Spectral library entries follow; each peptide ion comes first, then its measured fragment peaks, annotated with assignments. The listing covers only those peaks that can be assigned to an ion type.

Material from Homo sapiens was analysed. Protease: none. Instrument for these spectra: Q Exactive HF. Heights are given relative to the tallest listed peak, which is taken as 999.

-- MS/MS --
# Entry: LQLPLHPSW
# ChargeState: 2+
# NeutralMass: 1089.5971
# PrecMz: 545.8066
m/z;intensité;attribution
84.0452;32;Q-NH3 immonium
86.0972;999;L/I immonium
101.0717;33;Q immonium
110.0719;207;H immonium
159.0920;35;W immonium
185.0926;41;int PS
205.0975;83;y1
214.1558;55;a2
225.1240;150;b2-NH3
235.1199;51;int HP
242.1506;619;b2
251.1507;29;int LH
292.1292;39;y2
348.2037;203;int PLH
355.2347;40;b3
389.1827;110;y3
461.2891;133;int LPLH
508.2309;40;y4-H2O
526.2457;44;y4
736.3785;362;y6
849.4609;239;y7
Match confidence: 0.99

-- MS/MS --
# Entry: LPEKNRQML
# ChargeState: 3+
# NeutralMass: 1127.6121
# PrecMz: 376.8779
m/z;intensité;attribution
84.0447;57;E-H2O immonium
84.0813;431;K-NH3 immonium
86.0969;999;L/I immonium
132.1020;98;y1
183.1492;32;a2
263.1391;229;y2
508.2700;53;y8²⁺
661.3451;194;y5
789.4382;289;y6
918.4793;101;y7
Match confidence: 0.99

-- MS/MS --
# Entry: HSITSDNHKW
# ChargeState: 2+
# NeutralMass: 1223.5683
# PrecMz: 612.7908
m/z;intensité;attribution
86.0971;52;L/I immonium
110.0716;999;H immonium
159.0921;21;W immonium
197.1037;33;a2
207.0881;27;b2-H2O
225.0982;336;b2
266.1607;58;int HK
333.1913;113;y2
338.1824;57;b3
380.2032;40;int NHK
470.2491;24;y3
501.7413;60;b9-H2O²⁺
584.2962;31;y4
623.2816;31;b6-H2O
641.2885;60;b6
737.3185;58;b7-H2O
755.3305;85;b7
887.4009;148;y7
892.3894;65;b8
1000.4799;152;y8
1087.5149;159;y9
Match confidence: 0.99